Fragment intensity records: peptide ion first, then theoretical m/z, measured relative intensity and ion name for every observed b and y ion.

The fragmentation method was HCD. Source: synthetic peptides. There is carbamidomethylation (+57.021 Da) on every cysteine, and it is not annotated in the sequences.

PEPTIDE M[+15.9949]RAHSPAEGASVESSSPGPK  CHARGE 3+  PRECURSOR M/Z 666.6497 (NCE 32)
147.113 155 y_1
244.166 140 y_2
256.624 57 b_4²⁺
300.140 125 b_5²⁺
301.187 78 y_3
348.666 114 b_6²⁺
375.181 63 b_3
384.185 475 b_7²⁺
398.240 616 y_4
448.706 468 b_8²⁺
477.217 906 b_9²⁺
485.272 94 y_5
512.240 266 b_4
512.735 581 b_10²⁺
556.251 445 b_11²⁺
572.304 220 y_6
599.272 527 b_5
605.785 84 b_12²⁺
659.336 559 y_7
670.307 111 b_13²⁺
700.339 149 y_15²⁺
767.362 79 b_7
788.378 999 y_8
887.447 462 y_9
896.404 133 b_8
974.479 667 y_10
1024.463 84 b_10
1045.516 198 y_11
1102.537 284 y_12
1231.580 134 y_13

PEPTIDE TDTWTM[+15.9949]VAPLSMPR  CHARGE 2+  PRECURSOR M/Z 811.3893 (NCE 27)
217.082 96 b_2
272.172 203 y_2
318.130 171 b_3
403.212 91 y_3
490.244 97 y_4
504.209 53 b_4
559.788 76 y_10²⁺
603.328 28 y_5
605.257 75 b_5
652.828 54 y_11²⁺
700.381 999 y_6
703.352 49 y_12²⁺
752.292 64 b_6
771.418 820 y_7
851.360 89 b_7
870.487 406 y_8
922.398 77 b_8
1017.522 427 y_9
1118.570 548 y_10
1304.649 90 y_11

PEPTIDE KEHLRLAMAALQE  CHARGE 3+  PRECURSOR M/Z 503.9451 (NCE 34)
148.060 438 y_1
258.145 25 b_2
276.119 55 y_2
332.698 3 b_5²⁺
389.240 7 b_6²⁺
395.204 9 b_3
424.759 56 b_7²⁺
490.279 99 b_8²⁺
508.288 11 b_4
525.797 460 b_9²⁺
561.316 999 b_10²⁺
617.858 181 b_11²⁺
664.389 9 b_5
681.887 22 b_12²⁺
777.473 5 b_6
848.510 13 b_7
979.551 9 b_8
1050.588 21 b_9
1121.625 77 b_10
1234.709 13 b_11

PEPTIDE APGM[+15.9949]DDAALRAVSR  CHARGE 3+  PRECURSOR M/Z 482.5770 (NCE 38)
169.097 112 b_2
175.119 200 y_1
226.119 44 b_3
262.151 50 y_2
294.682 18 y_5²⁺
351.224 36 y_6²⁺
361.219 34 y_3
386.743 57 y_7²⁺
422.262 999 y_8²⁺
432.257 130 y_4
479.775 578 y_9²⁺
507.737 13 b_10²⁺
537.289 465 y_10²⁺
603.208 17 b_6
610.806 155 y_11²⁺
639.317 576 y_12²⁺
674.245 13 b_7
687.843 29 y_13²⁺

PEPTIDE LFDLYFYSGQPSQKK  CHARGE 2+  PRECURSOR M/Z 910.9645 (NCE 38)
147.113 36 y_1
261.160 240 b_2
275.208 94 y_2
376.187 999 b_3
403.266 47 y_3
489.271 39 b_4
490.298 59 y_4
511.767 7 y_9²⁺
587.351 710 y_5
652.334 20 b_5
666.833 5 y_11²⁺
715.410 6 y_6
772.431 95 y_7
859.463 181 y_8
1022.527 177 y_9
1169.595 157 y_10
1332.658 68 y_11
1445.742 13 y_12
1560.769 13 y_13

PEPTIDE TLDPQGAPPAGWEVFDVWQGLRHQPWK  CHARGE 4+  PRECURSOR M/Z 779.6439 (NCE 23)
215.139 109 b_2
330.166 184 b_3
430.245 23 y_3
511.288 19 y_8²⁺
555.277 29 b_5
558.303 8 y_4
575.317 9 y_9²⁺
599.318 32 y_14³⁺
612.299 70 b_6
642.332 32 y_15³⁺
668.357 59 y_10²⁺
683.336 696 b_7
704.359 76 y_16³⁺
717.891 52 y_11²⁺
723.366 89 y_17³⁺
775.405 239 y_12²⁺
811.747 999 y_20³⁺
835.426 34 y_21³⁺
848.939 453 y_13²⁺
854.433 30 y_22³⁺
898.473 369 y_14²⁺
929.470 198 y_24³⁺
948.479 61 b_10
962.995 222 y_15²⁺
967.812 46 y_25³⁺
1005.500 97 b_11
1005.507 97 y_26³⁺
1056.034 52 y_16²⁺
1084.545 80 y_17²⁺
1120.063 25 y_18²⁺
1168.590 92 y_19²⁺
1191.579 27 b_12
1217.116 111 y_20²⁺
1320.622 24 b_13

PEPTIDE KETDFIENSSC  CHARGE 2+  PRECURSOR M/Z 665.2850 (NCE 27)
179.048 999 y_1
258.145 37 b_2
266.081 577 y_2
353.113 159 y_3
359.193 41 b_3
367.690 6 b_6²⁺
432.211 16 b_7²⁺
467.155 116 y_4
474.219 93 b_4
489.232 16 b_8²⁺
532.748 62 b_9²⁺
576.264 7 b_10²⁺
596.198 154 y_5
621.288 162 b_5
709.282 74 y_6
734.372 446 b_6
856.351 20 y_7
863.415 270 b_7
977.457 151 b_8
1064.490 206 b_9
1072.425 7 y_9
1151.521 255 b_10

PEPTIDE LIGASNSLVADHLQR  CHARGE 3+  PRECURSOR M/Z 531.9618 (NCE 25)
175.119 9 y_1
227.175 139 b_2
284.197 18 b_3
303.178 12 y_2
355.234 7 b_4
416.262 5 y_3
519.788 14 y_9²⁺
553.320 14 y_4
556.309 7 b_6
576.810 19 y_10²⁺
620.326 66 y_11²⁺
655.844 32 y_12²⁺
668.347 19 y_5
684.355 999 y_13²⁺
739.385 47 y_6
740.897 92 y_14²⁺
838.453 31 y_7
951.537 15 y_8
1038.569 6 y_9

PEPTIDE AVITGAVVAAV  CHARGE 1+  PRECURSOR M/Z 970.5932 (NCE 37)
118.086 19 y_1
171.113 667 b_2
189.123 98 y_2
260.160 31 y_3
284.197 261 b_3
385.245 189 b_4
442.266 505 b_5
513.303 999 b_6
612.372 230 b_7
711.440 28 b_8